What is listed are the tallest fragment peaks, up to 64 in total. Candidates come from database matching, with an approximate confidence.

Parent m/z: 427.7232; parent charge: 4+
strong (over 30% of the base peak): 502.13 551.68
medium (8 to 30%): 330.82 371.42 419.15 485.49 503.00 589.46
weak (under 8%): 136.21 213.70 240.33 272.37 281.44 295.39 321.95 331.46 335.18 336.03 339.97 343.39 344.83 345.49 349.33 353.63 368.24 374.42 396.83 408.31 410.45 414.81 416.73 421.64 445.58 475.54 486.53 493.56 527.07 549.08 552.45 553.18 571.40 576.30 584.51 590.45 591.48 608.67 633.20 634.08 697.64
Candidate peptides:
1. EKGEYVLHNYTQVK: probable, 95%
Chemical formula: C77H118N20O24
Monoisotopic mass: 1706.8628 Da
Precursor mass error: +0.5 ppm
Explained intensity: 45%
Cleavages seen: 4 of 13
Precursor neutral mass: 1706.864 Da
Stretches of unproven order: E1-G3, E4-Y5, L7-T11, Q12-K14
Assigned peaks:
374.42 → y3
502.13 → y8^2+
551.68 → y9^2+
697.64 → y11^2+
589.46 → b5-H2O
590.45 → b5-H2O 13C

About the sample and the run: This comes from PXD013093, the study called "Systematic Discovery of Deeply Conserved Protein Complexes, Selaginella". The material is from Selaginella moellendorffii. Co-fractionation mass spectrometry of a native protein extract from the spike moss Selaginella moellendorffii to discover conserved protein complexes. One extract from green tissue was separated by size exclusion chromatography and by a triple-column ion exchange series, and each fraction was analysed by LC-MS/MS. Sample conditions: run type: fraction series; material: green tissue; extract: native protein extract, size exclusion chromatography; fraction: SEC fraction 20. Proteolysis: trypsin. MS instrument: Orbitrap Fusion Lumos. Fragments were measured at unit resolution, so match them within 0.5 m/z.